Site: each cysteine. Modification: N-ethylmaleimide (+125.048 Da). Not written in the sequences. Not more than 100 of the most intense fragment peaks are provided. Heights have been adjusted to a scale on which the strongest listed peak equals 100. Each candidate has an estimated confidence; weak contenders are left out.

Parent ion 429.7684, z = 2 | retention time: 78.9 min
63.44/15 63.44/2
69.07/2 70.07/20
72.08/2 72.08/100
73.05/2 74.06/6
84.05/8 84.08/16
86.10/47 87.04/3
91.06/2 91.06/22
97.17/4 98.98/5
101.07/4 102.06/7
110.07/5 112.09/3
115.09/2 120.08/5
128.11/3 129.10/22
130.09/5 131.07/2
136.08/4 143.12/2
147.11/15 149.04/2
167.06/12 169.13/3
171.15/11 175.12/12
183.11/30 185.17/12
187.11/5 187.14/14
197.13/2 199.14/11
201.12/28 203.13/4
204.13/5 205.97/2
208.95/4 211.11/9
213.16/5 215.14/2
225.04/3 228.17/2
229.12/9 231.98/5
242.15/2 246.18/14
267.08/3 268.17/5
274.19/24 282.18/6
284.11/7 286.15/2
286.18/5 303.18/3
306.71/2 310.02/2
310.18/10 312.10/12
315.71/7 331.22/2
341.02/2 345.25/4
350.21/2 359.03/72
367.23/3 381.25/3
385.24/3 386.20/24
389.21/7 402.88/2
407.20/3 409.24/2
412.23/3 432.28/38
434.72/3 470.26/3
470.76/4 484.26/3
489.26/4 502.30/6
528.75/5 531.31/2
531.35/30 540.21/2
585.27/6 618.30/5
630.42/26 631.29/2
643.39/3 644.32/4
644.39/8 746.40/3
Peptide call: EVVVSVVK
How sure: almost certain
Alternative assignments: none in contention
Mods: none; Molecular formula: C39H71N9O12; Calculated monoisotopic mass: 857.5222 Da; Precursor error: +0.0 ppm; Matched intensity: 29%; Bonds covered: 6 of 7; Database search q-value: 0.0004; Precursor neutral mass: 857.522 Da; Stretches of unproven order: E1-V2
Annotation:
72.08  immonium V
84.05  immonium E-H2O
84.08  immonium K-NH3
102.06  a1
129.10  y1-H2O
130.09  y1-NH3
147.11  y1
201.12  a2
211.11  b2-H2O
228.17  y2-H2O
229.12  b2
246.18  y2
268.17  internal-VVS-H2O
286.18  internal-VVS
306.71  y6-H2O 2+
310.18  b3-H2O
315.71  y6 2+
345.25  y3
385.24  internal-VVVS
409.24  b4-H2O
432.28  y4
531.35  y5
630.42  y6

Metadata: Derived from Drosophila melanogaster. The sample: strain: S2R+; material: cells; genotype: control knockdown (lacZ dsRNA). Proteolysis was carried out with trypsin. For these measurements the instrument was Q Exactive Plus and fragmentation was done by HCD.